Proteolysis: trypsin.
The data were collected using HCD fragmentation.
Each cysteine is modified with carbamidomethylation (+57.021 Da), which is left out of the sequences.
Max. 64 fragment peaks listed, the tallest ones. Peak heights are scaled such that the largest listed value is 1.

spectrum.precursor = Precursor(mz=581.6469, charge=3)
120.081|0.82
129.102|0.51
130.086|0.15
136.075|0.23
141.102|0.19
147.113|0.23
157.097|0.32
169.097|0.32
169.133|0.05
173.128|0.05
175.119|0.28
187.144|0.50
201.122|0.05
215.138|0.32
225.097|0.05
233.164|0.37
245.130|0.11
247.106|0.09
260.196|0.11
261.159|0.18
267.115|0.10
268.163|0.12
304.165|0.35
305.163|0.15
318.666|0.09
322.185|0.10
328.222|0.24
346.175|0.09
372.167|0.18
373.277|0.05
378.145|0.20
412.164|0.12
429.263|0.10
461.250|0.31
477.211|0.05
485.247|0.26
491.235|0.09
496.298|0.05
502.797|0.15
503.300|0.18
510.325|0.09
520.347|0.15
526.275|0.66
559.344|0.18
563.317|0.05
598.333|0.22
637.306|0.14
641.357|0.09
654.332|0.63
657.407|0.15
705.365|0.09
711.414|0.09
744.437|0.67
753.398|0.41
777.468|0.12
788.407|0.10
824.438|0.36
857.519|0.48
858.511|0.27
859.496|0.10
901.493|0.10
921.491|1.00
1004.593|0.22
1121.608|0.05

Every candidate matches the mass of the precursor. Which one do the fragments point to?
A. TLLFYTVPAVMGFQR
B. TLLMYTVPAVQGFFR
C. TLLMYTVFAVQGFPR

Option: B; peptide: TLLMYTVPAVQGFFR. b and y ions matched in the spectrum: 3 for A, 11 for B and 6 for C.

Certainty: 0.99
Fragment annotation:
- y(8), 921.49
- imm(F), 120.08
- y(4), 526.28
- y(5), 654.33
- a(2), 187.14
- y(6), 753.40
- y(7), 824.44
- b(2), 215.14
- PA internal, 169.10
- y(8)^2+, 461.25
- y(1), 175.12
- b(3), 328.22
- imm(Y), 136.08
- PA-CO internal, 141.10
- y(2)-NH3, 305.16
- y(5)-NH3, 637.31
- VPA internal, 268.16
- LM internal, 245.13
- y(2), 322.19
- b(6)-H2O, 705.37
- TV internal, 201.12
- y(10), 1121.61
- TV-CO internal, 173.13